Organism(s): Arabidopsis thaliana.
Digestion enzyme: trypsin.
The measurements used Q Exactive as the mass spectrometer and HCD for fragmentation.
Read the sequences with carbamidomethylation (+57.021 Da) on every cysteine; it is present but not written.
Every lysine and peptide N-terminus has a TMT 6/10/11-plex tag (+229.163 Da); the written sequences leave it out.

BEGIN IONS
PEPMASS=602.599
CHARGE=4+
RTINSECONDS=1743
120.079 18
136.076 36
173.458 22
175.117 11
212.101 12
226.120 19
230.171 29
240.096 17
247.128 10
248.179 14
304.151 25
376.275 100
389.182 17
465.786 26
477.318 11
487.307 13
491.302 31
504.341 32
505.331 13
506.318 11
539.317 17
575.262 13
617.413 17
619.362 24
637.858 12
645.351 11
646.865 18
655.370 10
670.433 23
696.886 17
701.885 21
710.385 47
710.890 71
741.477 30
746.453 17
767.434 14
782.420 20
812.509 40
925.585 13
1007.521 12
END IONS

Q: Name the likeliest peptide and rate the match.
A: KLDDFQSQLQELQK (high, 99%)

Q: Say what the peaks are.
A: imm(F) (120.079); intact tag (230.171); y1 (376.275); b4++ (465.786); y2-NH3 (487.307); y2 (504.341); b5++ (539.317); y3 (617.413); b7-H2O++ (637.858); b7++ (646.865); b8-H2O++ (701.885); b8++ (710.890); y4 (746.453); b9++ (767.434)

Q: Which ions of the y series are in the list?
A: y1, y2, y3 and y4.